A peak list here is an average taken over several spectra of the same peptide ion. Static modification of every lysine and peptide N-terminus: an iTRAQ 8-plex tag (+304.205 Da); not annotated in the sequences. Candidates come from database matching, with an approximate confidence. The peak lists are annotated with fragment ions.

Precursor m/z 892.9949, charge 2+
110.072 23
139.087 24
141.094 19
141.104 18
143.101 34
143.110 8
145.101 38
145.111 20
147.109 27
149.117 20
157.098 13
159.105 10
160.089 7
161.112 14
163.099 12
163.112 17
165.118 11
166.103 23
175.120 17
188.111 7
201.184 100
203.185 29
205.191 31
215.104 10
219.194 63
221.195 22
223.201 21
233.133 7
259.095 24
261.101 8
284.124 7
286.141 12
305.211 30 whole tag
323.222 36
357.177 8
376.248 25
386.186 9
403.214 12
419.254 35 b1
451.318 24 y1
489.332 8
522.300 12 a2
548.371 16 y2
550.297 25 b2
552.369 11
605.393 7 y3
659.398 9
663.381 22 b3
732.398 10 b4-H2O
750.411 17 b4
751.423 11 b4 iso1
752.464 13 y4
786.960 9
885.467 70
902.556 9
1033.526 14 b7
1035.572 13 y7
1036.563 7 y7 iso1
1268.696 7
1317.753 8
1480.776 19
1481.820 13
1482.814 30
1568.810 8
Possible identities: {"NMLSPADFGPK": "99%"}
Mods: only the fixed ones | Molecular formula: C66[13C]14H129N19[15N]2O22S | Calculated mass: 1783.9752 Da | Bond coverage: 8 of 10 | Order taken from the database: P5-D7

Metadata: Sample from Escherichia coli. Peptide fragmentation: HCD.